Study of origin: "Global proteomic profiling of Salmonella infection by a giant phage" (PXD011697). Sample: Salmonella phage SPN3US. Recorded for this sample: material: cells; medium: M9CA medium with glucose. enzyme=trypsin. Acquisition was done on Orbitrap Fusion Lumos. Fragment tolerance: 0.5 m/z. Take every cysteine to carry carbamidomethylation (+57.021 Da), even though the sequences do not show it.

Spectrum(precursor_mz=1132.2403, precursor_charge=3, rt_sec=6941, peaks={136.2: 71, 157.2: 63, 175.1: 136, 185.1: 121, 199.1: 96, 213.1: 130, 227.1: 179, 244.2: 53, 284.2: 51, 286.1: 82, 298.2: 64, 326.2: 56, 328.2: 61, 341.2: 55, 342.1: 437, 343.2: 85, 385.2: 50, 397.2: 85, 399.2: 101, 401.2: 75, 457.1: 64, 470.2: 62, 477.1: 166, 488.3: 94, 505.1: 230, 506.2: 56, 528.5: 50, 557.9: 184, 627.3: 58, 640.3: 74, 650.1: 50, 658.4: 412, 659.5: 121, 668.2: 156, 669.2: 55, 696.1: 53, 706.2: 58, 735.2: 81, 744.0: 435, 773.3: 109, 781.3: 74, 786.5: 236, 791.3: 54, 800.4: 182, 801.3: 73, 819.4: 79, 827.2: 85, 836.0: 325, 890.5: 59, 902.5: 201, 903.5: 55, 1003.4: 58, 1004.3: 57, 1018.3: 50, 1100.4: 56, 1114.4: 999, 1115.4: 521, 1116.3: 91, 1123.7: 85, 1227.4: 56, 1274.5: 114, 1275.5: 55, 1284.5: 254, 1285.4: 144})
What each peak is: 175.1 (y1 +R), 401.2 (y3 +LI), 488.3 (y4 +S), 658.4 (y6 +GL), 773.3 (y7 +D), 902.5 (y8 +E), 1114.4 (y10 +PD), 557.9 (y10²⁺), 1284.5 (y12 +GL), 227.1 (b2 +[Delta:H(2)C(2)]-EA), 342.1 (b3 +D), 505.1 (b4 +Y), 668.2 (b5 +Y), 781.3 (b6 +L), 1274.5 (b10), 744.0 (b12²⁺ +PD), 800.4 (b13²⁺ +I), 836.0 (b14²⁺ +A), 470.2 (y4-H2O), 199.1 (a2), 477.1 (a4), 506.2 (b4 iso1), 659.5 (y6 iso1), 669.2 (b5 iso1), 903.5 (y8 iso1), 1115.4 (y10 iso1), 1275.5 (b10 iso1), 1285.4 (y12 iso1)
Candidate: [Delta:H(2)C(2)]-EADYYLNEHLPDIAIVDLGLPDEDGLSLIR, 90%
Theoretical neutral mass: 3393.6980 Da
Precursor error: +0.3 ppm
Share of listed intensity explained: 69%
Residues the ladder does not order: E1-A2, N7-L10, P11-D12, I15-L18, G19-L20, P21-D22, G25-L26